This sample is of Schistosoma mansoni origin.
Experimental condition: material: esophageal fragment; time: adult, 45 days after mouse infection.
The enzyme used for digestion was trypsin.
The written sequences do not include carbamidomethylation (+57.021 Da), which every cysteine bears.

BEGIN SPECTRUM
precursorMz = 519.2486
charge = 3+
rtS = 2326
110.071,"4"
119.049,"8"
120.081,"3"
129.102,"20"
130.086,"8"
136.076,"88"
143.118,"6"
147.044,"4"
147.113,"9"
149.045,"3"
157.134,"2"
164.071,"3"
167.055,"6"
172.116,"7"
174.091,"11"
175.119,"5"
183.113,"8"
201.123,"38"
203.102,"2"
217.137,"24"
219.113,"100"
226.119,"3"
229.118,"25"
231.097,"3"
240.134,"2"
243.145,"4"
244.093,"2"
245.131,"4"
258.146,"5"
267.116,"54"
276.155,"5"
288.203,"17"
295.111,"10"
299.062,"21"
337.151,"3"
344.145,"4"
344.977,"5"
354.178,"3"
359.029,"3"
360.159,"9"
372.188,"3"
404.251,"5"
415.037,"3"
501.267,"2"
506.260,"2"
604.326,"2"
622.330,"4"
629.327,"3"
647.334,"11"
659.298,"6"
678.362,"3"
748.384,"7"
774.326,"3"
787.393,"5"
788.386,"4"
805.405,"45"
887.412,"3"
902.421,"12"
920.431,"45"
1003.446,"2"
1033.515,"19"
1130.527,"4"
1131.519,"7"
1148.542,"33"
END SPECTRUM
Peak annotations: y1 +K 147.113, y2 +E 276.155, y3 +K 404.251, y5 +EN 647.334, y6 +T 748.384, y7 +G 805.405, y8 +D 920.431, y9 +L 1033.515, y10 +D 1148.542, b2 +YM 295.111, y1-H2O 129.102, y1-NH3 130.086, y2-H2O 258.146, y4-NH3 501.267, y5-H2O 629.327, y7-H2O 787.393, y7-NH3 788.386, y8-H2O 902.421, y10-H2O 1130.527, y10-NH3 1131.519, a2 267.116, internal ID-CO 201.123, internal TE-CO 203.102, internal MI-CO 217.137, internal ID 229.118, internal TE 231.097, internal NK 243.145, internal EN 244.093, internal MI 245.131, internal DLD 344.145, internal ENK-H2O 354.178, internal MID 360.159, internal ENK 372.188, imm. Y 136.076
Call: YMIDLDGTENKEK
Posterior probability: 0.99
PTMs: none; Elemental formula: C66H106N16O25S; Error: +0.3 ppm; Matched intensity: 67%; Cleavages seen: 10 of 12; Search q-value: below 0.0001; Taxon: Schistosoma mansoni